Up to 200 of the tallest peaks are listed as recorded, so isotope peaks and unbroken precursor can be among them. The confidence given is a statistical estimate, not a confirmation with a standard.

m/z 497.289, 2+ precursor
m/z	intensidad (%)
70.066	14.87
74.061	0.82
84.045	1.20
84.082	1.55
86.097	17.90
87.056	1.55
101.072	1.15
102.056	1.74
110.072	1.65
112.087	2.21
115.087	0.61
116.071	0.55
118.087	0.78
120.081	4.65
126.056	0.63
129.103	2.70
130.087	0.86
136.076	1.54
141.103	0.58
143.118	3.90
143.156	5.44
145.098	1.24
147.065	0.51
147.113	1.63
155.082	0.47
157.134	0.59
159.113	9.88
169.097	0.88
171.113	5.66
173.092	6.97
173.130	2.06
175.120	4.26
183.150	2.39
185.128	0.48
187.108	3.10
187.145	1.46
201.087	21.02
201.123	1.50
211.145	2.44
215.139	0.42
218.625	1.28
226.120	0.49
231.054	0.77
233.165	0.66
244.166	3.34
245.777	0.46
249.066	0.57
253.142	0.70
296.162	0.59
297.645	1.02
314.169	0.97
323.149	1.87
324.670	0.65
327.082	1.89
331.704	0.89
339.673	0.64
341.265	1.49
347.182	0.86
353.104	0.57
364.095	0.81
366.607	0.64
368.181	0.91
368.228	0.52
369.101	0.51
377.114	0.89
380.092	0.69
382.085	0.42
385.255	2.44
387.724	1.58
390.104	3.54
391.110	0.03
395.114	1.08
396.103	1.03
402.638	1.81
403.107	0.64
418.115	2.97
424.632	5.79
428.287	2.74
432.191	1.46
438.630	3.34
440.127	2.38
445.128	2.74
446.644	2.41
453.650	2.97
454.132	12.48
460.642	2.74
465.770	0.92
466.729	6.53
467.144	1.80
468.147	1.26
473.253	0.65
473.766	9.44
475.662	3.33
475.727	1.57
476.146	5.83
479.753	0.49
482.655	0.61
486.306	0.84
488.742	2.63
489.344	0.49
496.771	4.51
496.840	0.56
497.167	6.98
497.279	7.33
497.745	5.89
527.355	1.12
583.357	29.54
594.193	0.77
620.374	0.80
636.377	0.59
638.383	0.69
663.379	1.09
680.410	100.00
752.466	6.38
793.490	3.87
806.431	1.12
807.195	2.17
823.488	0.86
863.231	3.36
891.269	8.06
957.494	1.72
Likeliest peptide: AELPPTPLR
ID confidence: 0.95
Also possible: n/a
Mods: none | Elemental formula: C45H76N12O13 | Theoretical neutral mass: 992.5655 Da | Neutral mass: 992.563 Da | Stretches of unproven order: A1-E2, P7-L8
Fragment annotation: 680.41: y6, 583.36: y5, 201.09: b2, 86.10: L/I immonium, 70.07: P immonium, 173.09: a2, 175.12: y1, 793.49: y7, 211.15: int. LP, 385.26: y3, 183.15: int. LP-CO, 112.09: R-NH3 immonium, 102.06: E immonium, 84.05: E-H2O immonium, 663.38: y6-NH3, 314.17: b3, 331.70: y6-H2O²⁺, 486.31: y4, 74.06: T immonium, 296.16: b3-H2O, 368.23: y3-NH3

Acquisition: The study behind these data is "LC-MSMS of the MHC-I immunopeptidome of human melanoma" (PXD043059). Origin (species): Homo sapiens. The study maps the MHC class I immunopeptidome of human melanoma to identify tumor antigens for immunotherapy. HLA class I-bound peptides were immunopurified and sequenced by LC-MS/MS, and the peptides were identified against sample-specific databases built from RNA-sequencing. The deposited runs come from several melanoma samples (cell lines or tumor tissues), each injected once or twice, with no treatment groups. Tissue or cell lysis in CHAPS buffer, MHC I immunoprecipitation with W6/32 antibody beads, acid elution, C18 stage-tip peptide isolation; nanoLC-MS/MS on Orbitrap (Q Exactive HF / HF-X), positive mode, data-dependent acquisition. Sample details: extract: MHC class I immunoprecipitated peptides. Prep note: protease digestion skipped.